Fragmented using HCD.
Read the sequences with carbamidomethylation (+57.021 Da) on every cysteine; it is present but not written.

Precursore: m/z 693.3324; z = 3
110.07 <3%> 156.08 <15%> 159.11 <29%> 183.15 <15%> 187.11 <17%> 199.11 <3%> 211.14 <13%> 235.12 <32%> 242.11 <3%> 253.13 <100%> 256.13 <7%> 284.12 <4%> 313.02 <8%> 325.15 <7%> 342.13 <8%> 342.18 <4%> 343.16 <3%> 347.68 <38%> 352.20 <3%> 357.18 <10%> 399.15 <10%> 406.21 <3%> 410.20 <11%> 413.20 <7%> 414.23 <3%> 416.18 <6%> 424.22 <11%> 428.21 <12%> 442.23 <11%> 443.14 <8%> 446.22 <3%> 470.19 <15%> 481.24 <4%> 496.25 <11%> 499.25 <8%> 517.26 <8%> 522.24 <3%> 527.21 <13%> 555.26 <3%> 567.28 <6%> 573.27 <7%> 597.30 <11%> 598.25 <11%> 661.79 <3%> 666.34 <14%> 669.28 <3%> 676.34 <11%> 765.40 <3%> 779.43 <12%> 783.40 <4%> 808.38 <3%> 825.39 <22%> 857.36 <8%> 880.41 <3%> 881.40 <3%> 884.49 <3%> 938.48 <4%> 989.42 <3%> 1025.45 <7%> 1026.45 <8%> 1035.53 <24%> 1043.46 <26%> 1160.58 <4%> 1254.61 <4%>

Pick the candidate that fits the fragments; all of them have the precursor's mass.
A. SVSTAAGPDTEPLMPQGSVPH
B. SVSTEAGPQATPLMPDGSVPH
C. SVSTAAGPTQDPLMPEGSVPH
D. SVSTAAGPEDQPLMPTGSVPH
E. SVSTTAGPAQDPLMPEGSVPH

It is D, SVSTAAGPEDQPLMPTGSVPH. Number of matched b and y ions: 7 for A, 5 for B, 7 for C, 14 for D and 5 for E.

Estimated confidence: 0.99
Fragment matches:
110.07 imm. H
156.08 y1
159.11 a2
183.15 int PL-CO
187.11 b2
199.11 int PT
211.14 int PL
235.12 y2-H2O
253.13 y2
256.13 b3-H2O
284.12 int GPE
342.13 int PED
342.18 int PLM
343.16 int PTGS
347.68 y7++
352.20 y3
357.18 b4-H2O
399.15 int GPED
413.20 y8++
428.21 b5-H2O
442.23 int PTGSV
446.22 b5
470.19 int PEDQ
496.25 y5
499.25 b6-H2O
517.26 b6
597.30 y6
676.34 y7-H2O
808.38 y16-NH3++
825.39 y8
938.48 y9
1025.45 b11-H2O
1026.45 b11-H2O iso1
1035.53 y10
1043.46 b11